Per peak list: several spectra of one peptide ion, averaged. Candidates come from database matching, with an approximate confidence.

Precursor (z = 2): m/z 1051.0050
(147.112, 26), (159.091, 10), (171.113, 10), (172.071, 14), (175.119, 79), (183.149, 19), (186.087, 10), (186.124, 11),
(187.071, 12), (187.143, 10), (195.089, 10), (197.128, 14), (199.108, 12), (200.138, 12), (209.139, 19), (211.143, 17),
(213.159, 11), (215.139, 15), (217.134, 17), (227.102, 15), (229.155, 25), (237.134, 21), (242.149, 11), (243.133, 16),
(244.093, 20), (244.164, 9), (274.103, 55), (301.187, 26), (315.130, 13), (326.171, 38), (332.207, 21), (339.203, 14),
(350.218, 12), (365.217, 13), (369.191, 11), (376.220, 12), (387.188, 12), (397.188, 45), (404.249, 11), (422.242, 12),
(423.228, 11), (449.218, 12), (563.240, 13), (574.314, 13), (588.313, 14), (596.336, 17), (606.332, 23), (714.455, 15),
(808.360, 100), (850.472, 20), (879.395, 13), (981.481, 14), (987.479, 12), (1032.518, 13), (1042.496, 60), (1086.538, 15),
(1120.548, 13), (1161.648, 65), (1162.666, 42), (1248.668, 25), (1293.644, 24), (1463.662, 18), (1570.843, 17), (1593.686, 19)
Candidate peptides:
  RYEMLDAIQPQMATMFR (0.90)
Modifications: none | Formula: C91H145N25O26S3 | Calculated monoisotopic mass: 2099.9955 Da | Share of listed intensity explained: 26% | Backbone bonds with an ion: 5 of 16 | Protein match: Uncharacterized protein YbjX (ybjX, P75829) | Location: 313-329 | Taxon: Escherichia coli | Residues the ladder does not order: R1-E3, M4-D6, I8-Q9, P10-F16
Fragment ions: {"y1+": 175.12, "y8+": 981.48, "y11+": 1293.64, "b3+": 449.22, "b6+": 808.36, "b7+": 879.40, "b9+": 1120.55, "b4-NH3+": 563.24, "precursor-NH3++": 1042.50, "internal-IQP": 339.20}

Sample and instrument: The specimen is from Escherichia coli. Which fragmentation method? HCD.